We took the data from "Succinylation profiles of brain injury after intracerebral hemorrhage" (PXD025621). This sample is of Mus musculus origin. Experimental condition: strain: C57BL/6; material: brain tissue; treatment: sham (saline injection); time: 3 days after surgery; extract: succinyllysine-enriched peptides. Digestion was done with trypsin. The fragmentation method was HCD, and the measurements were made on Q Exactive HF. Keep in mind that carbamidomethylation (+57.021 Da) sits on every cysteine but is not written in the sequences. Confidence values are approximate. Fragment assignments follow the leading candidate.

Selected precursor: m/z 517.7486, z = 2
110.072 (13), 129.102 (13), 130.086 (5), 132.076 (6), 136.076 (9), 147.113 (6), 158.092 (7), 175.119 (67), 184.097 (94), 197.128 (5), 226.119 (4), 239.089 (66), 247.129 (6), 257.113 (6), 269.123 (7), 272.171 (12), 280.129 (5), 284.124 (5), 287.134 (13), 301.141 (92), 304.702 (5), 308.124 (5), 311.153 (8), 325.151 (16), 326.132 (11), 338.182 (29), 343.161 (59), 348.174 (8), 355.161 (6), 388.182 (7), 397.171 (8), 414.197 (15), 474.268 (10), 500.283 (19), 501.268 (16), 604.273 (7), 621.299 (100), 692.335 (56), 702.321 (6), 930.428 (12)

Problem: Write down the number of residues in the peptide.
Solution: Peptide length = 8 residues.

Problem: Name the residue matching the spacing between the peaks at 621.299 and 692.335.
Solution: The two peaks differ by 71.036; this matches alanine (A), residue mass 71.037.

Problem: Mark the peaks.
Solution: y1 +R 175.119, y2 +Y 338.182, y5 +PGE 621.299, y5²⁺ 311.153, y6 +A 692.335, b2 +NK(succ) 343.161, b3 +A 414.197, y1-NH3 158.092, y5-NH3 604.273, b2-H2O 325.151, b2-NH3 326.132, b3-NH3 397.171, int. APG 226.119, int. PGE 284.124, int. APGE 355.161, immonium Y 136.076

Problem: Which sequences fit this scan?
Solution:
  NK(succ)APGEYR	98%